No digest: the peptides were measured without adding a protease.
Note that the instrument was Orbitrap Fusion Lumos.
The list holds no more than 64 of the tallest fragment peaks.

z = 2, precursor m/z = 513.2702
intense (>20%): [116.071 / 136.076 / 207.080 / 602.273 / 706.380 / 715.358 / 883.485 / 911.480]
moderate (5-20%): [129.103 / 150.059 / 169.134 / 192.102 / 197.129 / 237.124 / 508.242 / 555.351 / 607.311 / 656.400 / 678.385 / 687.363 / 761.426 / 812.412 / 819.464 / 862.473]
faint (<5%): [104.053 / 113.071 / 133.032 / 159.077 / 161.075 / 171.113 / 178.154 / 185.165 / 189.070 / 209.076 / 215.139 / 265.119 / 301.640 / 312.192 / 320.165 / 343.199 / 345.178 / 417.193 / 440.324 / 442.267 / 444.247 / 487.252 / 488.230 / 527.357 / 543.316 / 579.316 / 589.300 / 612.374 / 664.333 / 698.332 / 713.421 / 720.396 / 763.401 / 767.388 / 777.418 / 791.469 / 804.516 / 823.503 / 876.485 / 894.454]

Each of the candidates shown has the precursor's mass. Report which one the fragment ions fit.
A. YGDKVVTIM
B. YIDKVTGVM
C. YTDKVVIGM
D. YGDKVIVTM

C fits best. b and y ions with a match: 4 for A, 5 for B, 11 for C and 3 for D.

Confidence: very strong, 99%
Fragment matches:
104.053: imm M
136.076: imm Y
150.059: y1
189.070: y2-H2O
207.080: y2
237.124: a2
265.119: b2
320.165: y3
343.199: int(DKV)
345.178: b6-NH3(2+)
440.324: int(KVVI)
442.267: int(DKVV)
444.247: int(TDKV)
508.242: b4
579.316: a5
589.300: b5-H2O
607.311: b5
678.385: a6
706.380: b6
761.426: y7
791.469: a7
819.464: b7
862.473: y8
876.485: b8